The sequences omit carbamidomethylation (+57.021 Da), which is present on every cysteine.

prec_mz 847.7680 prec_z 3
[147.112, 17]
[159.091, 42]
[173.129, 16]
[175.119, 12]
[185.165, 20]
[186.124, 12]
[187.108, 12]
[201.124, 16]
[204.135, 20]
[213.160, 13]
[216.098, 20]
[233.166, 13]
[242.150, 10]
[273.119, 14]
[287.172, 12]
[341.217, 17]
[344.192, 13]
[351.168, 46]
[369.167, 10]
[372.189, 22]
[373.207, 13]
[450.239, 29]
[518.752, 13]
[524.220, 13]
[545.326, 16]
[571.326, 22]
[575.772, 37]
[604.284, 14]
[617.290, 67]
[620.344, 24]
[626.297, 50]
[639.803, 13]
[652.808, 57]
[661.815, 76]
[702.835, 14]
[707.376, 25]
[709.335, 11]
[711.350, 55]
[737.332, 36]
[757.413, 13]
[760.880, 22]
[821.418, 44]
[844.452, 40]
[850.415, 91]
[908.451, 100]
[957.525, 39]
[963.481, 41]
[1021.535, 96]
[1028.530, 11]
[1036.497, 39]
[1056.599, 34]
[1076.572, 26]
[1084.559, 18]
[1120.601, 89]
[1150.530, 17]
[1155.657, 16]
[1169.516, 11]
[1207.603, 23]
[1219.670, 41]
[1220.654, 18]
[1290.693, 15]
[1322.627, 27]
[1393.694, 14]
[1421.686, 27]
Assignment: DRDHGGVLWNTAVVISNSGLVM(ox)GK [secure]
Modifications: oxidation on M22; Mass error: +0.6 ppm; Matched intensity: 80%; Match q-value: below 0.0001; Residues the ladder does not order: D1-H4, G5-V7, G19-L20
Fragment assignments: y1 at 147.112, y2 at 204.135, y3 at 351.168, y4 at 450.239, y6 at 620.344, y7 at 707.376, y8 at 821.418, y9 at 908.451, y10 at 1021.535, y11 at 1120.601, y12 at 1219.670, y13 at 1290.693, b4 at 524.220, b7 at 737.332, b7 2+ at 369.167, b8 at 850.415, b9 at 1036.497, b9 2+ at 518.752, b10 at 1150.530, b10 2+ at 575.772, b11 2+ at 626.297, b12 at 1322.627, b12 2+ at 661.815, b13 at 1421.686, b13 2+ at 711.350, b14 2+ at 760.880, y2-H2O at 186.124, y2-NH3 at 187.108, y3-CH4SO at 287.172, y9-CH4SO at 844.452, y11-CH4SO at 1056.599, b11-H2O 2+ at 617.290, b12-H2O 2+ at 652.808, b13-NH3 2+ at 702.835, a7 at 709.335, a13 at 1393.694, internal IS-CO at 173.129, internal VL-CO at 185.165, internal IS at 201.124, internal VL at 213.160, internal NT at 216.098, internal NSGL at 372.189, W immonium at 159.091

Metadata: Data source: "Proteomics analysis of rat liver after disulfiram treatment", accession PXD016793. Sample organism: Rattus norvegicus. Experimental condition: strain: Sprague-Dawley; material: liver; treatment: disulfiram; dose: 100 mg/kg body weight; medium: standard diet; time: 12 weeks. The proteins underwent trypsin digestion. Measured on Q Exactive (HCD).